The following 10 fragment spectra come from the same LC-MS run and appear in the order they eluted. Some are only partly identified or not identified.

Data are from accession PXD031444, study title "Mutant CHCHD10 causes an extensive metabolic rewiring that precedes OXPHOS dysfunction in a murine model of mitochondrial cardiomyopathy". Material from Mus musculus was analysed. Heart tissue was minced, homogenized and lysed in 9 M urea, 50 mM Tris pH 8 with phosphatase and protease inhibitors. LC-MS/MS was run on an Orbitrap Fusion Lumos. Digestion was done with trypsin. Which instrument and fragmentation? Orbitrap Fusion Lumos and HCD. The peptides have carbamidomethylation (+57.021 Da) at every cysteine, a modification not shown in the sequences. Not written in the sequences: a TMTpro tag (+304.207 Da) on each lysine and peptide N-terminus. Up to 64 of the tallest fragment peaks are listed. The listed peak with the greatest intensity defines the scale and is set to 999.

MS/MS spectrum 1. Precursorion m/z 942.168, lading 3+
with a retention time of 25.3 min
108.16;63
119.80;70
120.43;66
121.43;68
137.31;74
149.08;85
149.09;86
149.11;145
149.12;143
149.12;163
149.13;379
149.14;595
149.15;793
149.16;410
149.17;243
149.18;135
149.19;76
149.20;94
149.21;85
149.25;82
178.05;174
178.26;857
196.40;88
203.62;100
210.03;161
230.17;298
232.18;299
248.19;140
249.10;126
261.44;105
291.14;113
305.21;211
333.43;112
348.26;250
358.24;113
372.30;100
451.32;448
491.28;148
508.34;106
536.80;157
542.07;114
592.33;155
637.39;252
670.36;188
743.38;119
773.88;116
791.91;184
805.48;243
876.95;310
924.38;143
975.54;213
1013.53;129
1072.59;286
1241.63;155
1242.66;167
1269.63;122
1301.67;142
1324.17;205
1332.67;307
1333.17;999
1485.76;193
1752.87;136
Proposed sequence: GETGPAGRP[Oxidation]GEVGPP[Oxidation]GPP[Oxidation]GPAGEK (40%)
Ion assignments: y1 = 451.32, y3 = 637.39, y5 = 805.48, y7 = 975.54, y8 = 1072.59, y8^2+ = 536.80, y10 = 1242.66, y11^2+ = 670.36, b2 = 491.28, b3 = 592.33, b13 = 1485.76, b13^2+ = 743.38, b14^2+ = 791.91, b16 = 1752.87, b16^2+ = 876.95, b8-17 = 1013.53, whole tag = 305.21

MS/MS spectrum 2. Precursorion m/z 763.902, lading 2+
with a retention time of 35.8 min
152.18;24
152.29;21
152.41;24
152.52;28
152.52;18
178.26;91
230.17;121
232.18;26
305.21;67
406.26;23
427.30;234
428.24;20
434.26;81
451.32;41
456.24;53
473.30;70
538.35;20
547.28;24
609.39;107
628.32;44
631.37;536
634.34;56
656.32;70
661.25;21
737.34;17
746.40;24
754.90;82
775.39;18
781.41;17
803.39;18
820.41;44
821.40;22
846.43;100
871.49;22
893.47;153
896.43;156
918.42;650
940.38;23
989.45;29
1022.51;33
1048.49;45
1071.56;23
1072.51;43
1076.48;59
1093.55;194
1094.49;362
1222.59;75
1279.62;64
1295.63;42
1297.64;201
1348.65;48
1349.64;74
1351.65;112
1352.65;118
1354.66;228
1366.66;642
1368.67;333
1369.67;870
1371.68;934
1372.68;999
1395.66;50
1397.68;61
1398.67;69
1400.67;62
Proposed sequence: EAEFDASK and a sodium ion in place of a proton (+21.982 Da), position not fixed by the fragments (90%)
Ion assignments: y1 = 451.32, y2 = 538.35, y3 = 609.39, y4 = 746.40, y5 = 893.47, y6 = 1022.51, y7 = 1093.55, y7^2+ = 547.28, b1 = 434.26, b3 = 634.34, b4 = 781.41, b5 = 918.42, b6 = 989.45, b7 = 1076.48, a1 = 406.26, a7 = 1048.49, prec-18^2+ = 754.90, whole tag = 305.21

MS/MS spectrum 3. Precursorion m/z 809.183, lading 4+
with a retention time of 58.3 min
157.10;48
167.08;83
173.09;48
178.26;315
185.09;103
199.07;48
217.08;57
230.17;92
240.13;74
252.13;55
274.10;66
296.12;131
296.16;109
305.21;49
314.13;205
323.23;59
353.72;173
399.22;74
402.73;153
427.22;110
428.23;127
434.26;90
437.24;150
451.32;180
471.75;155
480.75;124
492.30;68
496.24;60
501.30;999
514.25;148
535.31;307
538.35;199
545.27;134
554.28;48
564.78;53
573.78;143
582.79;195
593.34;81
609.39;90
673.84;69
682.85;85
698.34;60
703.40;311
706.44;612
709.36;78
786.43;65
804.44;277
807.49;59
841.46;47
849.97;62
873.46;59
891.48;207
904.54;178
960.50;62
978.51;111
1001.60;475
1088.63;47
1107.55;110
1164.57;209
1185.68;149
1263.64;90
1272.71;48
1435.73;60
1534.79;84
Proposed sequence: ETPATSSEGVTAVPSEISPSPPTPASK selected as M+1 (99%)
Ion assignments: y1 = 451.32, y2 = 538.35, y3 = 609.39, y4 = 706.44, y4^2+ = 353.72, y5 = 807.49, y6 = 904.54, y7 = 1001.60, y7^2+ = 501.30, y8 = 1088.63, y9 = 1185.68, y9^2+ = 593.34, y10 = 1272.71, y14^2+ = 849.97, b1 = 434.26, b2 = 535.31, b4 = 703.40, b5 = 804.44, b6 = 891.48, b7 = 978.51, b8 = 1107.55, b9 = 1164.57, b10 = 1263.64, b12 = 1435.73, b13 = 1534.79, y7-18^2+ = 492.30, b5-18 = 786.43, b6-18 = 873.46, b7-18 = 960.50, internal-GV = 157.10, internal-PS-18 = 167.08, internal-AT = 173.09, internal-PS = 185.09, internal-SE-18 = 199.07, internal-SE = 217.08, internal-SEG = 274.10, internal-PSE-18 = 296.12, internal-PPT = 296.16, internal-PSE = 314.13, internal-PSEI = 427.22, internal-PSEIS = 514.25, whole tag = 305.21

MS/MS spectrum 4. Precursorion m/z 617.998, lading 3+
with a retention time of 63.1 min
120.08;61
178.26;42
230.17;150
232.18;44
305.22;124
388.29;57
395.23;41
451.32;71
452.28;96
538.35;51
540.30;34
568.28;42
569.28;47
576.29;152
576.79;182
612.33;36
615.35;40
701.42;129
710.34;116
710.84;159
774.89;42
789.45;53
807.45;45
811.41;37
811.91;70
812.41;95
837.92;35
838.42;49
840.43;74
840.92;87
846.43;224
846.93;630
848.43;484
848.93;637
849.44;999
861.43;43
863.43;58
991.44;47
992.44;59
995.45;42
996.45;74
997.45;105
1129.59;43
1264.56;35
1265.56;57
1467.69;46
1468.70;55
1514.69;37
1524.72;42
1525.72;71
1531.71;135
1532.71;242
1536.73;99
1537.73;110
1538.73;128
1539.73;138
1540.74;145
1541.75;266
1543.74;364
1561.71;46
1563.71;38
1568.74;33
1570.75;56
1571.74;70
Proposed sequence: FYSVNVDYSK with a sodium ion in place of a proton (+21.982 Da); the site is not settled (40%)
Ion assignments: y1 = 451.32, y2 = 538.35, y3 = 701.42, y4 = 838.42, b1 = 452.28, b2 = 615.35, prec-17^3+ = 612.33, immonium F = 120.08, whole tag = 305.22

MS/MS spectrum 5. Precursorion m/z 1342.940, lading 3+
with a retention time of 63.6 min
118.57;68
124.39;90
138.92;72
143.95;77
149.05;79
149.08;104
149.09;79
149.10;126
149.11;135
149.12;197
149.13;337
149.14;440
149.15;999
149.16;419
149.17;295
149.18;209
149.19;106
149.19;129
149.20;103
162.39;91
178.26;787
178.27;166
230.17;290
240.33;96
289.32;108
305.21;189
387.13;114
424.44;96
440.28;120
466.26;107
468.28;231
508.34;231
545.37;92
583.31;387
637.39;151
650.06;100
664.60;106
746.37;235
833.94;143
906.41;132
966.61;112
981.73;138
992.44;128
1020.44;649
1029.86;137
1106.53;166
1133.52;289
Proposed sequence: YDYCNIPECEEECMYCSGEKYEGK selected as M+1 (90%)
Ion assignments: y2 = 508.34, y3 = 637.39, b1 = 468.28, b2 = 583.31, b3 = 746.37, b4 = 906.41, b5 = 1020.44, b6 = 1133.52, a1 = 440.28, a5 = 992.44, internal-PEC = 387.13, whole tag = 305.21

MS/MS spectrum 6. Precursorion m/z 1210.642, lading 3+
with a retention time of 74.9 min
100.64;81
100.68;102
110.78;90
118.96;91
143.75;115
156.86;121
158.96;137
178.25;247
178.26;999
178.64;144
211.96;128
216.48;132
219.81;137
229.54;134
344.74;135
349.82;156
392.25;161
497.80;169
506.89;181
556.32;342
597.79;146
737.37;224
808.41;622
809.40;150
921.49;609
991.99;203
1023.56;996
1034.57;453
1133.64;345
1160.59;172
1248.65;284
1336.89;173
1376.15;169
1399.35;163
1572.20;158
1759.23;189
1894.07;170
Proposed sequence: SSEEALIVPPDAVAVDCKDPGDVVPVGQR selected as M+2 (90%)
Ion assignments: y5 = 556.32, y10 = 1023.56, b1 = 392.25, b4 = 737.37, b5 = 808.41, b6 = 921.49, b7 = 1034.57, b8 = 1133.64

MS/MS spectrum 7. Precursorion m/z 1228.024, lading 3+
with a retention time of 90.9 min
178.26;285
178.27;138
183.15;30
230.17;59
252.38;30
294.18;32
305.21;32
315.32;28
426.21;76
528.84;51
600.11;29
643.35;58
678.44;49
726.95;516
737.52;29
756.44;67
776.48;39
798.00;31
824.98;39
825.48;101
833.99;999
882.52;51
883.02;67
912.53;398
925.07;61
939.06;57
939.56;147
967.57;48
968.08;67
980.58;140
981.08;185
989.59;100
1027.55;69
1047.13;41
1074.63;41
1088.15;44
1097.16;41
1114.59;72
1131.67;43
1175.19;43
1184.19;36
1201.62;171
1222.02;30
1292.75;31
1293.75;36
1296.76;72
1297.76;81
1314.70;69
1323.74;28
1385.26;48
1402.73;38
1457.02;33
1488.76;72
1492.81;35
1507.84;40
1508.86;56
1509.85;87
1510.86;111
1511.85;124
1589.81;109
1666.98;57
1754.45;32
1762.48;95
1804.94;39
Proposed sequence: KYRIPADVDPLTITSSLSSDGVLTVNGPR selected as M+2 (99%)
Ion assignments: y6 = 643.35, y7 = 756.44, y9 = 912.53, y10 = 1027.55, y11 = 1114.59, y12 = 1201.62, y13 = 1314.70, y15 = 1488.76, y16 = 1589.81, b1 = 737.52, b3^2+ = 528.84, b7^2+ = 726.95, b8^2+ = 776.48, b9 = 1666.98, b9^2+ = 833.99, b10^2+ = 882.52, b11^2+ = 939.06, b12^2+ = 989.59, y4-17 = 426.21, b9-18^2+ = 824.98, b9-17^2+ = 825.48, b12-18^2+ = 980.58, b23-17^2+ = 1510.86, whole tag = 305.21, b10^2+ isotope = 883.02, b11^2+ isotope = 939.56, b12-18^2+ isotope = 981.08

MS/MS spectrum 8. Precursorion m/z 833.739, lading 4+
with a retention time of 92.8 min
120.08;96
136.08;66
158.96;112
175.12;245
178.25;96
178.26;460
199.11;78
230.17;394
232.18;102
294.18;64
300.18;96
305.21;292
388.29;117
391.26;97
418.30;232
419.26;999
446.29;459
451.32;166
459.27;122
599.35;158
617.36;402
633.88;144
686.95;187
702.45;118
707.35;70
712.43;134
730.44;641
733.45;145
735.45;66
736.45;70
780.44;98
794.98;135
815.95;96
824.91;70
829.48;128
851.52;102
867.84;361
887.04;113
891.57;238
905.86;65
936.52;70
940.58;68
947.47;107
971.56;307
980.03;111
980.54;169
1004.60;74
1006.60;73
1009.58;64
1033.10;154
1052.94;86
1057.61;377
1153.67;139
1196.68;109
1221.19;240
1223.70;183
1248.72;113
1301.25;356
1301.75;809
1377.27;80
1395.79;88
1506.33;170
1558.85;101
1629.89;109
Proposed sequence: NPTIPLKSELAYEIFDKGQVR selected as M+1 (99%)
Ion assignments: y1 = 175.12, y4 = 459.27, y5 = 891.57, y5^2+ = 446.29, y6 = 1006.60, y7 = 1153.67, y8^2+ = 633.88, y9 = 1395.79, y10 = 1558.85, y11 = 1629.89, y13^2+ = 936.52, y14^2+ = 980.03, y17^2+ = 1301.25, y17^3+ = 867.84, y20^3+ = 971.56, b1 = 419.26, b3 = 617.36, b4 = 730.44, b6 = 940.58, b7^2+ = 686.95, b9^2+ = 794.98, b10^2+ = 851.52, b11^2+ = 887.04, b13^2+ = 1033.10, b20^3+ = 1052.94, b3-18 = 599.35, b4-18 = 712.43, a1 = 391.26, a4 = 702.45, internal-PT = 199.11, immonium F = 120.08, immonium Y = 136.08, whole tag = 305.21, y14^2+ isotope = 980.54, y17^2+ isotope = 1301.75

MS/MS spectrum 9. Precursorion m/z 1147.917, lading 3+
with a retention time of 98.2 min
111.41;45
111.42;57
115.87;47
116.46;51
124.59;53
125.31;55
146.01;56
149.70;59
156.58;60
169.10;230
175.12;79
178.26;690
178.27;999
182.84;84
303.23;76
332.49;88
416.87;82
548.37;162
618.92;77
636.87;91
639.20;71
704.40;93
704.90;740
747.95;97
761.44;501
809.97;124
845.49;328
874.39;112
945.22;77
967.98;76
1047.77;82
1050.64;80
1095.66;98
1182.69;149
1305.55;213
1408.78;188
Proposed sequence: FRLNFLSPELPAVAEFSTNETMGHSADR selected as M+1 (90%)
Ion assignments: y1 = 175.12, y8 = 874.39, y12 = 1305.55, b6 = 1095.66, b7 = 1182.69, b9 = 1408.78, b9^2+ = 704.90, b10^2+ = 761.44, b11^2+ = 809.97, b12^2+ = 845.49, internal-PA = 169.10

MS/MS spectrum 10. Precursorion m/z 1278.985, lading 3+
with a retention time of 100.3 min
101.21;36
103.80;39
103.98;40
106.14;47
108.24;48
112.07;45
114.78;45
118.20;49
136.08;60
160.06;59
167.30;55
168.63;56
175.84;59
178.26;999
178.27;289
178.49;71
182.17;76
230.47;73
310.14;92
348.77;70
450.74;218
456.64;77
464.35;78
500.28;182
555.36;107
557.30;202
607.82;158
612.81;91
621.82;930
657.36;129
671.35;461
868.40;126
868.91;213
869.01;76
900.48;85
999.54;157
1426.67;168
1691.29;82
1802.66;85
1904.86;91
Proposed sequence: HLDTEVNEVYISLLPAPPDPEEEEEIARVEP selected as M+1 (90%)
Ion assignments: y4 = 500.28, y12 = 1426.67, y15^2+ = 868.40, b2 = 555.36, b5 = 900.48, b5^2+ = 450.74, b6 = 999.54, b7^2+ = 557.30, b8^2+ = 621.82, b9^2+ = 671.35, b8-18^2+ = 612.81, internal-PPD = 310.14, immonium Y = 136.08